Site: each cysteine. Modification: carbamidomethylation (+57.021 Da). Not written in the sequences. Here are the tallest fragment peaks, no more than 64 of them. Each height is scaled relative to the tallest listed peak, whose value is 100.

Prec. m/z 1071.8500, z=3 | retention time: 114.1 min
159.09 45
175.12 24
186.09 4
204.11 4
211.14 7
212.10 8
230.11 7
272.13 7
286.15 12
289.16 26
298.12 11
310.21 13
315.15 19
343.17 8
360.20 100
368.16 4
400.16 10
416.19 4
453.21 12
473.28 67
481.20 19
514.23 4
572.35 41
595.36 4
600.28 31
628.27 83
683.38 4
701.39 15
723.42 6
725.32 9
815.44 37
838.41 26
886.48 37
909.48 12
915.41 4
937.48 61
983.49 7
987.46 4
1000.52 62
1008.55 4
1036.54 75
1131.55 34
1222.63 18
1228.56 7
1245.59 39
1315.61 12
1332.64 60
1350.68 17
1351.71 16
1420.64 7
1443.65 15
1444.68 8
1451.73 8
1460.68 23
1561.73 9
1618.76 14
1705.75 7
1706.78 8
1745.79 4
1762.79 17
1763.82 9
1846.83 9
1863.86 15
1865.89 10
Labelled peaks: y1 +R at 175.12, y2 +N at 289.16, y3 +A at 360.20, y4 +I at 473.28, y5 +V at 572.35, y6 +E at 701.39, y7 +N at 815.44, y8 +A at 886.48, y9 +N at 1000.52, y10 +M at 1131.55, y11 +N at 1245.59, y12 +S at 1332.64, y13 +Q at 1460.68, y14 +T at 1561.73, y15 +G at 1618.76, y18 +TGS at 1863.86, b4 at 481.20, b5 +F at 628.27, b6 +P at 725.32, b7 +L at 838.41, b8 +V at 937.48, b9 +V at 1036.54, b10 +W at 1222.63, b11 +Q at 1350.68, b12 +T at 1451.73, y2-NH3 at 272.13, y3-NH3 at 343.17, y6-H2O at 683.38, y9-NH3 at 983.49, y12-NH3 at 1315.61, y13-NH3 at 1443.65, y17-NH3 at 1745.79, y18-NH3 at 1846.83, y19-H2O^2 at 987.46, a4 at 453.21, a5 at 600.28, a8 at 909.48, a9 at 1008.55, internal-NA at 186.09, internal-PL at 211.14, internal-QT-H2O at 212.10, internal-QT at 230.11, internal-VW at 286.15, internal-PLV at 310.21, internal-WQ at 315.15, internal-DHF at 400.16, internal-WQT at 416.19, internal-PLVVW at 595.36, internal-PLVVWQ at 723.42, Imm-W at 159.09
Putative peptide: LDDHFPLVVWQTGSGTQSNMNANEVIANR (confidence 99%)
Mods: none
Chemical formula: C138H213N41O46S
Explained intensity: 91%
Bond coverage: 24 of 28
Protein match: Fumarate hydratase class II (fumC, Q5LS64)
Observed mass: 3212.528 Da

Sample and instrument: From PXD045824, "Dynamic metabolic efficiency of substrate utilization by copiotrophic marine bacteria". The study covers Alteromonas macleodii and Ruegeria pomeroyi DSS-3. The sample: strain: DSS-3; material: cells; medium: acetate. The peptides come from proteins digested with trypsin. Analysis was carried out on Orbitrap Fusion.